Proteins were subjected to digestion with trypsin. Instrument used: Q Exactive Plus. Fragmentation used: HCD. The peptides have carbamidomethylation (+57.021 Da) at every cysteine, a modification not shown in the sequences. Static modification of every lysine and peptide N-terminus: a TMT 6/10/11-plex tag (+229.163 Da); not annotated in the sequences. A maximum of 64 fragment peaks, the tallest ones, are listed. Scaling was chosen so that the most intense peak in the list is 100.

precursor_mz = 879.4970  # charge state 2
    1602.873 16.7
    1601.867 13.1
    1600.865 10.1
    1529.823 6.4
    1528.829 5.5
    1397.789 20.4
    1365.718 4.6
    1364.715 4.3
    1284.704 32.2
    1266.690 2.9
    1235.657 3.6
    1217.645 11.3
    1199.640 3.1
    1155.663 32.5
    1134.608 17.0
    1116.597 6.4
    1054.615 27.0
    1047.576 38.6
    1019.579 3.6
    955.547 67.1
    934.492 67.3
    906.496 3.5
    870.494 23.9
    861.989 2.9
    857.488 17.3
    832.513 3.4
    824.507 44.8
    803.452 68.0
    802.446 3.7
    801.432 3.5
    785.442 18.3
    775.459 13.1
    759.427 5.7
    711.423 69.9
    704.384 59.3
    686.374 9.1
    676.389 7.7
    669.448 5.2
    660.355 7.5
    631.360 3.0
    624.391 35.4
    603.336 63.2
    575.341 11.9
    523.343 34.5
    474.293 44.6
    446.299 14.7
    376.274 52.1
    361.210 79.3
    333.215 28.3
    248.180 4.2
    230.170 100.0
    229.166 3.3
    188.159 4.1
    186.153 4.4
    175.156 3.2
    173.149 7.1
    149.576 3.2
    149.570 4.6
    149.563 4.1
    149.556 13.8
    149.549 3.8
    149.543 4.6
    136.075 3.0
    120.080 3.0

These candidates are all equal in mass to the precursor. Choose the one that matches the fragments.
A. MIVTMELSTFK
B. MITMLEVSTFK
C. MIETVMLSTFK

Answer: C
Totals of matched b and y ions: 13 for A, 12 for B and 19 for C.

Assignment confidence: 99%
Peak assignments:
y1: 376.274
y2: 523.343
y3: 624.391
y4: 711.423
y5: 824.507
y6: 955.547
y7: 1054.615
y8: 1155.663
y9: 1284.704
y10: 1397.789
b1: 361.210
b2: 474.293
b3: 603.336
b4: 704.384
b5: 803.452
b6: 934.492
b7: 1047.576
b8: 1134.608
b9: 1235.657
y9-H2O: 1266.690
b4-H2O: 686.374
b5-H2O: 785.442
b8-H2O: 1116.597
b9-H2O: 1217.645
b10-H2O: 1364.715
a1: 333.215
a2: 446.299
a3: 575.341
a4: 676.389
a5: 775.459
a6: 906.496
a7: 1019.579
parent-H2O++: 870.494
F immonium: 120.080
whole tag: 230.170
b10-H2O M+1: 1365.718